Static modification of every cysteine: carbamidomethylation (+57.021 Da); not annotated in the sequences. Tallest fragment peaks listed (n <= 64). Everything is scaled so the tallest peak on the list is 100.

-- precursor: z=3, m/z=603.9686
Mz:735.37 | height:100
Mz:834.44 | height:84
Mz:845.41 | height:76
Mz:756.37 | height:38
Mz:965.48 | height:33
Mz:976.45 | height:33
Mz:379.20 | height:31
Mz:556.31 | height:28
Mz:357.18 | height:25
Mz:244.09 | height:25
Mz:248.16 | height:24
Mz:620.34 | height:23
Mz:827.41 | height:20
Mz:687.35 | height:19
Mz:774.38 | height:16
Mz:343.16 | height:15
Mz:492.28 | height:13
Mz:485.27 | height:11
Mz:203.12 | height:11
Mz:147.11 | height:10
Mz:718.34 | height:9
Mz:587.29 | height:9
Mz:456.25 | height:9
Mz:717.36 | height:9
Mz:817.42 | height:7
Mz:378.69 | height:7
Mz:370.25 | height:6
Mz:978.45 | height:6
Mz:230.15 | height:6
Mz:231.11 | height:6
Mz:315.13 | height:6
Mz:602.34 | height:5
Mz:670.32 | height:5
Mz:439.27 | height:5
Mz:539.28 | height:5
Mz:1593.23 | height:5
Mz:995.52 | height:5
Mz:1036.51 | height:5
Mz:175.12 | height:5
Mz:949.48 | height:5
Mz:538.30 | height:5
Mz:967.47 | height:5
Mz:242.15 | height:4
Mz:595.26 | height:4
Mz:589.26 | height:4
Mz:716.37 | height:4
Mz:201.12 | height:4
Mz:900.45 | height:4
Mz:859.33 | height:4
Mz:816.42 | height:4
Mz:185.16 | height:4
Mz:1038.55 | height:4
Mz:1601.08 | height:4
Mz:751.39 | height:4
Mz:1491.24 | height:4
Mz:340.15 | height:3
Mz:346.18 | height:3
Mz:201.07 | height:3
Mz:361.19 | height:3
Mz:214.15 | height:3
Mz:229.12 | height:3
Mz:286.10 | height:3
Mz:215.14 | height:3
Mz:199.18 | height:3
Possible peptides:
  KLQDAMSAMVDQLMTK (0.99)
Calculated monoisotopic mass: 1808.8835 Da | Error: +0.3 ppm | Share of listed intensity explained: 88% | Bond coverage: 13 of 15 | Source protein: L-lactate dehydrogenase (g.36670, A0A1B6EQX6) | Location: 12-27 | Precursor neutral mass: 1808.884 Da | Residues the ladder does not order: K1-Q3
Explained peaks: y1 at 147.11, int. MV-CO at 203.12, int. LQ-CO at 214.15, y2-H2O at 230.15, int. MV at 231.11, int. LQ at 242.15, int. QD at 244.09, y2 at 248.16, int. QDA at 315.13, int. VDQ at 343.16, int. LMT at 346.18, int. LQD at 357.18, y3-H2O at 361.19, b3 at 370.25, b7-H2O++ at 378.69, y3 at 379.20, int. VDQL at 456.25, b4 at 485.27, y4 at 492.28, b5-H2O at 538.30, b5-NH3 at 539.28, b5 at 556.31, y5-H2O at 602.34, y5 at 620.34, b6-NH3 at 670.32, b6 at 687.35, y6-H2O at 717.36, y6-NH3 at 718.34, y6 at 735.37, b7-H2O at 756.37, b7 at 774.38, y7-H2O at 816.42, a8 at 817.42, b8-H2O at 827.41, y7 at 834.44, b8 at 845.41, y8 at 965.48, b9 at 976.45, y9 at 1036.51

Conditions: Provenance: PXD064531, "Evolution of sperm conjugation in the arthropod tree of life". Conditions of this sample: organism: Cuerna striata; material: spermatostyles (pooled from several males); extract: SDS-PAGE gel slice, in-gel tryptic digest; fraction: gel slice 3. Proteolytic enzyme: trypsin. Mass spectrometer used: Orbitrap Fusion Lumos.